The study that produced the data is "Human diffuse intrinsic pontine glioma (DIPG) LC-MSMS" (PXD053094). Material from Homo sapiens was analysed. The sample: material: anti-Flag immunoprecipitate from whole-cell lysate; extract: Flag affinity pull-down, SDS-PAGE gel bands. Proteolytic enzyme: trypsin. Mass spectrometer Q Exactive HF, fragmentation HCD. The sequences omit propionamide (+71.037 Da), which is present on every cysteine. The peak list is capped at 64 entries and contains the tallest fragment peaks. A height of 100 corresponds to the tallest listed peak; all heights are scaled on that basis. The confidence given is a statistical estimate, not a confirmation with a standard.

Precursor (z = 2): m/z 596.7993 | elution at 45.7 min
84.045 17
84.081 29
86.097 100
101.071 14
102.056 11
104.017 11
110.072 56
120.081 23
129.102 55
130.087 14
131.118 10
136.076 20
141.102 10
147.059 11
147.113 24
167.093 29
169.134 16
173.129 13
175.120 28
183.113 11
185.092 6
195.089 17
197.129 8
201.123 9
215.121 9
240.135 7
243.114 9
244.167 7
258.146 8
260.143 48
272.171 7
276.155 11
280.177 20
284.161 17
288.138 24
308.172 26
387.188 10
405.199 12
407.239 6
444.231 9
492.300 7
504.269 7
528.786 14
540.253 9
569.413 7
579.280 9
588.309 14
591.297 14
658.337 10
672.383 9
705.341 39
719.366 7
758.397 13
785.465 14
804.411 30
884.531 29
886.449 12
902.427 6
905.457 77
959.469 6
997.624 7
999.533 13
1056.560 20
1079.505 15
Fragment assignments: imm(L/I) at 86.097, y8 at 905.457, y1-18 at 129.102, a2 at 260.143, y6 at 705.341, y7 at 804.411, imm(K-17) at 84.081, b2 at 288.138, y1 at 147.113, imm(E-18) at 84.045, y9 at 1079.505, y1-17 at 130.087, y5 at 591.297, y3 at 405.199, imm(E) at 102.056, y2 at 276.155, y3-18 at 387.188, y9^2 at 540.253, y8-18^2 at 444.231, y2-18 at 258.146, y4 at 504.269
Proposed peptides:
- LCTVNSVEEK, confident, 99%
Mass error: +2.9 ppm; Share of listed intensity explained: 49%; Backbone bonds with an ion: 9 of 9; Neutral mass: 1191.584 Da